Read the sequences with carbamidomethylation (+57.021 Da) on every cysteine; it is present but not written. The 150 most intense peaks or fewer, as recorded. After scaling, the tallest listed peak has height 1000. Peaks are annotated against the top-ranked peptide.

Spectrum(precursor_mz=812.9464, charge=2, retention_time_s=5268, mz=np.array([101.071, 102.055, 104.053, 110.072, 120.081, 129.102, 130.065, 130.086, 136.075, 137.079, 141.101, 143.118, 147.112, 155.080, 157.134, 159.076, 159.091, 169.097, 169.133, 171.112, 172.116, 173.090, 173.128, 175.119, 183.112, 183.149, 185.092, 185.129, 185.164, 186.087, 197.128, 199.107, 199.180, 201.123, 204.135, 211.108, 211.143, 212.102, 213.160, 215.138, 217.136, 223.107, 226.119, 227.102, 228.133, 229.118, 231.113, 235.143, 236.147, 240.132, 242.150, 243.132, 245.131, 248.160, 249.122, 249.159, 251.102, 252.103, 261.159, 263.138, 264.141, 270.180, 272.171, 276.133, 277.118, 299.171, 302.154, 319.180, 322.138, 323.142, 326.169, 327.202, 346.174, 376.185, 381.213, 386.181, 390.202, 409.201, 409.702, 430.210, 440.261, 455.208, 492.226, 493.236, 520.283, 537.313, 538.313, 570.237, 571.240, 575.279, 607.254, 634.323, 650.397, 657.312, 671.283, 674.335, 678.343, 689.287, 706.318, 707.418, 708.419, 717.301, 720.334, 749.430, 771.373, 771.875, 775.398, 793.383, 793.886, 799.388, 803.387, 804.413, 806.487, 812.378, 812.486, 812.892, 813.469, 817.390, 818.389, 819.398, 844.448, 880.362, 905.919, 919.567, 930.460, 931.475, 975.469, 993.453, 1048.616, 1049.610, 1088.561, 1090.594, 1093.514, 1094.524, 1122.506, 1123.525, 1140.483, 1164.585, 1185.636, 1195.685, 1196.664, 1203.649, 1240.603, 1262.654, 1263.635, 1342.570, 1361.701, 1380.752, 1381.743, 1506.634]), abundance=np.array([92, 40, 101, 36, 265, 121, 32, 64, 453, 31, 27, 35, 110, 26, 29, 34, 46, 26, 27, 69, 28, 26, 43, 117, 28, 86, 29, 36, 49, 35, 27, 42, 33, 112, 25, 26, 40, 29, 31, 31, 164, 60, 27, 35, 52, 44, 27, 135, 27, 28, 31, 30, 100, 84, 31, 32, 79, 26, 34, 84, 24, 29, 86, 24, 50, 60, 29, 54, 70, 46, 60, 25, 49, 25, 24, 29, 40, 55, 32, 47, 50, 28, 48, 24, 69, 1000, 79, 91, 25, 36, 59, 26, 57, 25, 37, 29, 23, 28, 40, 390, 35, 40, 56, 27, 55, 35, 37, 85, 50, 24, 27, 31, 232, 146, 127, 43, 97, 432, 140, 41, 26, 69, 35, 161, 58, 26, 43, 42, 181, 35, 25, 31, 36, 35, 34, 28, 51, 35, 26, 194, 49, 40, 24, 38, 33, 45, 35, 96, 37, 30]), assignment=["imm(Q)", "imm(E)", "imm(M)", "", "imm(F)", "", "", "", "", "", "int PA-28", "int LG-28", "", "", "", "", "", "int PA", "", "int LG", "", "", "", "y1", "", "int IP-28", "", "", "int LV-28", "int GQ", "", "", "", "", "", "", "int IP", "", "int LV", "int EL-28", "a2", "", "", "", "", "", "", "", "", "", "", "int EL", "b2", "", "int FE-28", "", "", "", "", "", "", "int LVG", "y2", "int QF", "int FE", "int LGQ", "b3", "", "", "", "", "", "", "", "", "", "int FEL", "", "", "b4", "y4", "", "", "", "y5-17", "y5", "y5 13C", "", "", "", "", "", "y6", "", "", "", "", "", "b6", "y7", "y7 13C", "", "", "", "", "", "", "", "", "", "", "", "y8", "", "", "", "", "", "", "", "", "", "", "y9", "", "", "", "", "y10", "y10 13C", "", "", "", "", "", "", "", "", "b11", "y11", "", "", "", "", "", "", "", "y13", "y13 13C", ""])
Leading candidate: MLGQFELVGIPPAPR
Probability correct: 99%
Formula: C75H121N19O19S | Monoisotopic mass: 1623.8807 Da | Precursor mass error: -1.5 ppm | Intensity explained: 44% | Bonds covered: 12 of 14 | From protein: Uncharacterized protein (AXG93_1962s1700, A0A176WF98) | Species: Marchantia polymorpha | Residues whose order the peaks leave open: M1-L2, P12-A13

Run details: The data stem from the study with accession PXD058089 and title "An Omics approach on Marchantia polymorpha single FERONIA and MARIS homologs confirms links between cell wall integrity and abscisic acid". Sample organism: Marchantia polymorpha. Conditions of this sample: run type: fraction series; material: thallus with rhizoids; pooled conditions: Tak-1, Tak-2, Mpfer-1, Mpmri-1; extract: strong cation exchange fractionation; fraction: SCX fraction 7. Proteins were proteolysed with trypsin. Fragmentation was carried out by HCD, with Q Exactive Plus as the instrument.